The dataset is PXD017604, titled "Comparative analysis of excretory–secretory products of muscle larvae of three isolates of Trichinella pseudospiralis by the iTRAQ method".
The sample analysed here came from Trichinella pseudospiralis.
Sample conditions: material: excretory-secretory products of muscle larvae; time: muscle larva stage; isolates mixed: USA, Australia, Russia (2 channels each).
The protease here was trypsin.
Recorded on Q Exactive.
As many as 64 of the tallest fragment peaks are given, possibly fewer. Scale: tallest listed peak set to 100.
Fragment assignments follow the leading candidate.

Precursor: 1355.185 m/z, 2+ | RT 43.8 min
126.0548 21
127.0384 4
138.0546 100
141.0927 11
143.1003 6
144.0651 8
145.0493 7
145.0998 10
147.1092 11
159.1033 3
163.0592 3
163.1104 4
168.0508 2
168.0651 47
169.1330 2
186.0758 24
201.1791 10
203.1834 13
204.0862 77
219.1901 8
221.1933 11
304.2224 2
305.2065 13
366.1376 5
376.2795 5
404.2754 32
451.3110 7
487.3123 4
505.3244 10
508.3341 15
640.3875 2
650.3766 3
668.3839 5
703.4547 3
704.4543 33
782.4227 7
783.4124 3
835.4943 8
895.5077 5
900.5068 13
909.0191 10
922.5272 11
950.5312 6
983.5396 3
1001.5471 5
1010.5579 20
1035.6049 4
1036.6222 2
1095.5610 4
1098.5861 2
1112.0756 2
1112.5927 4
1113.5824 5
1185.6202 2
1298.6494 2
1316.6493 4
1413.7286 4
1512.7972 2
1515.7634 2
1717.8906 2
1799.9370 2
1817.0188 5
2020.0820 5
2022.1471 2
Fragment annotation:
ion	m/z
oxonium HexNAc fragment	138.0546
oxonium HexNAc fragment	144.0651
oxonium HexNAc-2H2O	168.0651
oxonium HexNAc-H2O	186.0758
oxonium HexNAc	204.0862
cleaved tag	305.2065
oxonium HexHexNAc	366.1376
a1	376.2795
b1	404.2754
y1	451.3110
b2-H2O	487.3123
b2	505.3244
y2	508.3341
a3	640.3875
b3-H2O	650.3766
b3	668.3839
y4	704.4543
b4	782.4227
y5	835.4943
b5	895.5077
Y0++	909.0191
y6	922.5272
Y1++	1010.5579
y7	1035.6049
b7-H2O	1095.5610
b7	1113.5824
Y0	1817.0188
Candidate peptides:
  [+304.2054]-VTYN[+892.3172]LSMPVGK[+304.2054]	fairly confident, 90%
Molecular formula: C102[13C]14H193N21[15N]2O47S
Calculated mass: 2708.3550 Da
Matched intensity: 71%
Cleavages seen: 9 of 10
Observed mass: 2708.355 Da
Residues whose order the peaks leave open: P8-V9